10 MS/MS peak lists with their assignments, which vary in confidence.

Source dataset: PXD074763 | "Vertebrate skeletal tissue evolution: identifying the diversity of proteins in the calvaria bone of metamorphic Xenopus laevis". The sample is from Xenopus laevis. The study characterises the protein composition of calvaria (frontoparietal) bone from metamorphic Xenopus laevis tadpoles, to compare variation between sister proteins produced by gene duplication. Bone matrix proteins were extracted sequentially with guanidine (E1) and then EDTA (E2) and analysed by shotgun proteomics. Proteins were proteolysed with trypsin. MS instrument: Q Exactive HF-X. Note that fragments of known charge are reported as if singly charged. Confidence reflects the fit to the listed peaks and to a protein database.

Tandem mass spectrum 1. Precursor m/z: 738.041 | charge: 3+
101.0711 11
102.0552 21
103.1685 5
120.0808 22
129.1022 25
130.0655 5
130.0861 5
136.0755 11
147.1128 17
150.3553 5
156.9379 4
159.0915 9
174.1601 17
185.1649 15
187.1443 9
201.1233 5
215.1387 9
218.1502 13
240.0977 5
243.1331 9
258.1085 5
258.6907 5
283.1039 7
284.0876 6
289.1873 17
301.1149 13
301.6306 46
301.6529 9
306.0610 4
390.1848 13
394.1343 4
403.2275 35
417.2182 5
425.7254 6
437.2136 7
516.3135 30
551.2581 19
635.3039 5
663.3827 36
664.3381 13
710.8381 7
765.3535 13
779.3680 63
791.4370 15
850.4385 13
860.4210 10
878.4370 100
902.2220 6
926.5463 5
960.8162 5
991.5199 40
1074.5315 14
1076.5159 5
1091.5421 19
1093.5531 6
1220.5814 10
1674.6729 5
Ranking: unidentified

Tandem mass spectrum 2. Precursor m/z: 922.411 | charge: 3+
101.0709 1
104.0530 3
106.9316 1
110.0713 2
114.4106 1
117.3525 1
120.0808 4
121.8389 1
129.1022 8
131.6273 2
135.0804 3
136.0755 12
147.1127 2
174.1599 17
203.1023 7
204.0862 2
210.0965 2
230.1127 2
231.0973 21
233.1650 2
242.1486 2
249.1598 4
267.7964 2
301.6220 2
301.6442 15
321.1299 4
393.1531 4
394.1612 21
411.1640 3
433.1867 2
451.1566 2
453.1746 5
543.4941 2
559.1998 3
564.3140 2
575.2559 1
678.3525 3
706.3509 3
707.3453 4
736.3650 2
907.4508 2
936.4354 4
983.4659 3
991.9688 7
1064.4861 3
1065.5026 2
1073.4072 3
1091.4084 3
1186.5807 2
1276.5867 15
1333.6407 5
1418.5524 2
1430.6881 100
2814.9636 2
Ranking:
1. EGNEESESTQMLPPATQAEGDELFR: 90%
Monoisotopic mass: 2764.2134 Da
From protein: Uncharacterized protein (vgf.L, A0A974DG70)
Protein positions: 67-91
Peaks accounted for: y4 = 564.31; y6 = 736.37; y8 = 936.44; y9 = 1064.49; y12 = 1333.64; y13 = 1430.69; b5 = 559.20; b10 = 1091.41; y13-NH3 2+ = 707.35; b10-H2O = 1073.41; internal TQ = 230.11; immonium Q = 101.07; immonium M = 104.05; immonium F = 120.08

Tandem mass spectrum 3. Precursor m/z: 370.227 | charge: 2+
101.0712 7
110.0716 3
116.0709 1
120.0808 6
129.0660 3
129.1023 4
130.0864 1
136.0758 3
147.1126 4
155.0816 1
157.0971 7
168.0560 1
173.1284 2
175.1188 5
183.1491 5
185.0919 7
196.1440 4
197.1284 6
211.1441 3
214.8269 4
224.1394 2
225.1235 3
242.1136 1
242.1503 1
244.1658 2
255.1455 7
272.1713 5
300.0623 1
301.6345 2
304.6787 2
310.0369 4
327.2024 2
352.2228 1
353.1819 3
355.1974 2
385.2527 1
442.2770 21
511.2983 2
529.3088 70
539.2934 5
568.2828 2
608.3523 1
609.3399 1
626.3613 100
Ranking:
1. IPSGLPR: 95%
Monoisotopic mass: 738.4388 Da
Peaks accounted for: y1 = 175.12; y2 = 272.17; y3 = 385.25; y4 = 442.28; y5 = 529.31; y6 = 626.36; b2 = 211.14; b4 = 355.20; y2-NH3 = 255.15; y5-H2O = 511.30; y6-H2O = 608.35; y6-NH3 = 609.34; y6-H2O 2+ = 304.68; a2 = 183.15; a4 = 327.20; internal PS-CO = 157.10; internal PS = 185.09; internal PSG = 242.11

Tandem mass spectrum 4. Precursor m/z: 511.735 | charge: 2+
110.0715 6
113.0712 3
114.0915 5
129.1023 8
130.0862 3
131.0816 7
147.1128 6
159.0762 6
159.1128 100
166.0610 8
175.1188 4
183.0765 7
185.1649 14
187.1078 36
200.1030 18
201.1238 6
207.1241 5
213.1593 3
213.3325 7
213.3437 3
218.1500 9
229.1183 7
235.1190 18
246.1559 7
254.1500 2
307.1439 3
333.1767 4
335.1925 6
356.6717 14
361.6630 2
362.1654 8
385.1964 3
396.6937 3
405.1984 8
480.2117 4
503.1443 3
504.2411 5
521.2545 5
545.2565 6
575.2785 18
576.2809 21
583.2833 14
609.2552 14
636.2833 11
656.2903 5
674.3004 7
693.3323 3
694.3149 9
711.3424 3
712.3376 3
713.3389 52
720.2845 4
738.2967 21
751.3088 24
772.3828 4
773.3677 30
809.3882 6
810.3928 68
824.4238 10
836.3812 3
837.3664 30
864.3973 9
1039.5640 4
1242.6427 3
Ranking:
1. GTLDDADSTK: 90%
Monoisotopic mass: 1021.4564 Da
Peaks accounted for: y1 = 147.11; y3 = 335.19; y5 = 521.25; y6 = 636.28; y7 = 751.31; y8 = 864.40; b2 = 159.08; y1-H2O = 129.10; y1-NH3 = 130.09; b3-H2O = 254.15; a2 = 131.08

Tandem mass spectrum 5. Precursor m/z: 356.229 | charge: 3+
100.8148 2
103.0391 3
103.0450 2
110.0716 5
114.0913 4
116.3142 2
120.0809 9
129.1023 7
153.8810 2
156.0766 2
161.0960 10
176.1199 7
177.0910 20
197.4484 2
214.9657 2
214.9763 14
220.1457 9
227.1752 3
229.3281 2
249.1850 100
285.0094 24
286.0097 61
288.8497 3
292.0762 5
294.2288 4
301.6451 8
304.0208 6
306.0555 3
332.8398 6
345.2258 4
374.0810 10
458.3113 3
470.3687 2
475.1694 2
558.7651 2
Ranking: unidentified

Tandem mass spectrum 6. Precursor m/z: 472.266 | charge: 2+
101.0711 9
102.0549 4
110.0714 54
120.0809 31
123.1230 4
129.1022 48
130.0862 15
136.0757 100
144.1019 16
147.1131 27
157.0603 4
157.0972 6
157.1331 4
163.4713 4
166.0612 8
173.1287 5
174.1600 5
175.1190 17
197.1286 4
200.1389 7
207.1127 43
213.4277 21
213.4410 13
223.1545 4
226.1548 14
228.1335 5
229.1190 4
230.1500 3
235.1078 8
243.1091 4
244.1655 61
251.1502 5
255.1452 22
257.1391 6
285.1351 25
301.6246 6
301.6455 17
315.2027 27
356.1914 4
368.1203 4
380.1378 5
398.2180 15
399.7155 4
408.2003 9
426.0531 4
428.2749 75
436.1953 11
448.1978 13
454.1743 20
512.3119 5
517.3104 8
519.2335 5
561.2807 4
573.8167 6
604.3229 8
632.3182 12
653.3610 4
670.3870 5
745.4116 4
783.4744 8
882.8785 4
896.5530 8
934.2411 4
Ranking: unidentified

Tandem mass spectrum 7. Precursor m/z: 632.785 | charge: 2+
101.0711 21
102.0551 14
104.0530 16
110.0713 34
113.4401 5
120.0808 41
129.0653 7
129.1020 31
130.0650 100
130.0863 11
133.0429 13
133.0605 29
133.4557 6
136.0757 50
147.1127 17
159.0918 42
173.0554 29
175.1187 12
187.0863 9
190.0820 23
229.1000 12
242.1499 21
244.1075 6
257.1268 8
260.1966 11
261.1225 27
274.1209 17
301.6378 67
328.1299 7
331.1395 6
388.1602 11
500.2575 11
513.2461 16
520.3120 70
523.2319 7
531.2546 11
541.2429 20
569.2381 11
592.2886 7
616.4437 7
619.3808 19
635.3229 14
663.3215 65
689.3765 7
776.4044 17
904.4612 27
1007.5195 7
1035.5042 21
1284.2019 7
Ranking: not identified

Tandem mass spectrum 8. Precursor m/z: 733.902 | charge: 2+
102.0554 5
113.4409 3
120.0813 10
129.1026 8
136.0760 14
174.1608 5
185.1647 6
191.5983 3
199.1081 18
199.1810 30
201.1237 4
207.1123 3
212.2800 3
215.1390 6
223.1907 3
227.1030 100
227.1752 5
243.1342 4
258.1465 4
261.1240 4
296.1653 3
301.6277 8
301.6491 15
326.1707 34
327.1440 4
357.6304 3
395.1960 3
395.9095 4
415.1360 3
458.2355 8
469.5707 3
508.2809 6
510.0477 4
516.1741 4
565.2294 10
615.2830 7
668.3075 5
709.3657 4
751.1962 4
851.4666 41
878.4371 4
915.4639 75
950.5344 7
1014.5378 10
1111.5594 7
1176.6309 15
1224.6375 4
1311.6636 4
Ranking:
1. IIPEVPYFLM(ox)TK: 65%
Peaks accounted for: y3 = 395.20; y4 = 508.28; y7 = 915.46; y7 2+ = 458.24; y8 = 1014.54; b2 = 227.18; y1-H2O = 129.10; y7-CH4SO = 851.47; y8-CH4SO = 950.53; y10-CH4SO = 1176.63; a2 = 199.18; internal PEV = 326.17; internal PYFLM(ox) = 668.31; immonium E = 102.06; immonium F = 120.08; immonium Y = 136.08

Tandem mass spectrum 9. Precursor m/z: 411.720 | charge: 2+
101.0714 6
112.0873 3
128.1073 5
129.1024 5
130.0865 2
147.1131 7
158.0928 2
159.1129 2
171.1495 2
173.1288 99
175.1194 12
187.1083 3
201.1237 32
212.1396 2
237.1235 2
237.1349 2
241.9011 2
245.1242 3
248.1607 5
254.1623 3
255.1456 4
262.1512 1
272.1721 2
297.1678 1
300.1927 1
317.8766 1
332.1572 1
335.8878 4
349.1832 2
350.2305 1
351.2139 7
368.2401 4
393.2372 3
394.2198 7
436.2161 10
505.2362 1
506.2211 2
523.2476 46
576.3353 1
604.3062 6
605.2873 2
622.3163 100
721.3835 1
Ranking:
1. TVVSSSSR: 98%
Monoisotopic mass: 821.4243 Da
Peaks accounted for: y1 = 175.12; y2 = 262.15; y3 = 349.18; y4 = 436.22; y5 = 523.25; y6 = 622.32; y7 = 721.38; b2 = 201.12; b3 = 300.19; y1-NH3 = 158.09; y2-NH3 = 245.12; y3-NH3 = 332.16; y5-H2O = 505.24; y5-NH3 = 506.22; y6-H2O = 604.31; y6-NH3 = 605.29; a2 = 173.13; internal VS-CO = 159.11; internal VS = 187.11; immonium R-NH3 = 112.09

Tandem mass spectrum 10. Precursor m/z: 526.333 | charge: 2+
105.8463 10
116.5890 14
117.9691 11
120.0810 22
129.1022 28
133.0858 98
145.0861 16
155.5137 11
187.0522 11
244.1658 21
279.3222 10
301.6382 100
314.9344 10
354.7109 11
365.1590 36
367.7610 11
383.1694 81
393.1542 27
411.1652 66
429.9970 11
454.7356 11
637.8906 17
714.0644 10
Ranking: unidentified